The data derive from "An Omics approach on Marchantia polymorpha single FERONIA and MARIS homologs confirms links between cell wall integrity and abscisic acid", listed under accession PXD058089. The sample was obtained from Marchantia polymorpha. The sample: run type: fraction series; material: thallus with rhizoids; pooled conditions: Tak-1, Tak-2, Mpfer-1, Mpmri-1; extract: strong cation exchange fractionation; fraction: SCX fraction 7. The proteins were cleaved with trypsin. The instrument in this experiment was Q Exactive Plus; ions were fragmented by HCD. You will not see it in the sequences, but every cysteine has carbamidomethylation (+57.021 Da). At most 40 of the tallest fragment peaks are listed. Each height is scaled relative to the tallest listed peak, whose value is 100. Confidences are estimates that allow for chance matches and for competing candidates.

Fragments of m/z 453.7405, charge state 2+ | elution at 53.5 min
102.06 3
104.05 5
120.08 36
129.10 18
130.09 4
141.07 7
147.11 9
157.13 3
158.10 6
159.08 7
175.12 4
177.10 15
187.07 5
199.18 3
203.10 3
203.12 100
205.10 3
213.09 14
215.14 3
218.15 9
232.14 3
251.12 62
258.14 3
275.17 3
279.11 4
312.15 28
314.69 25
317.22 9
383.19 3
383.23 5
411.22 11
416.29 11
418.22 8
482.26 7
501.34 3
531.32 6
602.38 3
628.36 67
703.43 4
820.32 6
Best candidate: FMPDVVAK
Posterior probability: 0.99
PTMs: none
Precursor mass error: -1.8 ppm
Matched intensity: 60%
Bond coverage: 5 of 7
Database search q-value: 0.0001
Organism: Marchantia polymorpha
Interpreted peaks:
102.06 3 ?
104.05 5 imm. M
120.08 36 imm. F
129.10 18 y1-18
130.09 4 y1-17
141.07 7 ?
147.11 9 y1
157.13 3 ?
158.10 6 ?
159.08 7 ?
175.12 4 ?
177.10 15 ?
187.07 5 ?
199.18 3 ?
203.10 3 ?
203.12 100 ?
205.10 3 ?
213.09 14 int PD
215.14 3 ?
218.15 9 y2
232.14 3 ?
251.12 62 a2
258.14 3 ?
275.17 3 ?
279.11 4 b2
312.15 28 int PDV
314.69 25 y6(2+)
317.22 9 y3
383.19 3 ?
383.23 5 ?
411.22 11 int PDVV
416.29 11 y4
418.22 8 ?
482.26 7 int PDVVA
501.34 3 ?
531.32 6 ?
602.38 3 ?
628.36 67 y6
703.43 4 ?
820.32 6 ?